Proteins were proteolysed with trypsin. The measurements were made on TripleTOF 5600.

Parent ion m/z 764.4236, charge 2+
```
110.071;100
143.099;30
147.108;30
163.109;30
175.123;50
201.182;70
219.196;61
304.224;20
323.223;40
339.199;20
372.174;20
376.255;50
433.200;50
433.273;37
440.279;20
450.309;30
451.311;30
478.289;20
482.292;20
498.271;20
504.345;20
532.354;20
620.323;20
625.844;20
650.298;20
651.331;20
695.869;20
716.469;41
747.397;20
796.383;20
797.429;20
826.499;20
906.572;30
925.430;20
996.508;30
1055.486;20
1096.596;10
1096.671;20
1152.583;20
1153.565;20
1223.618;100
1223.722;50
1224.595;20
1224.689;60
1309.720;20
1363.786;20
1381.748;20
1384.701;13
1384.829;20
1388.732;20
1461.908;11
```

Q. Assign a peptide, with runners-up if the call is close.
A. (+304.21)-AGVLAHLEEER
Assignment confidence: 99%

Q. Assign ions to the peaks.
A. immonium H (110.071) | int(LEE) (372.174) | b1 (376.255) | y3 (433.200) | b2 (433.273) | a3 (504.345) | b5 (716.469) | y8 (996.508) | y10 (1152.583) | b9 (1224.689)

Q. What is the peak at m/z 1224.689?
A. It is b9 at m/z 1224.689: the first 9 residues (AGVLAHLEE), charge 1+.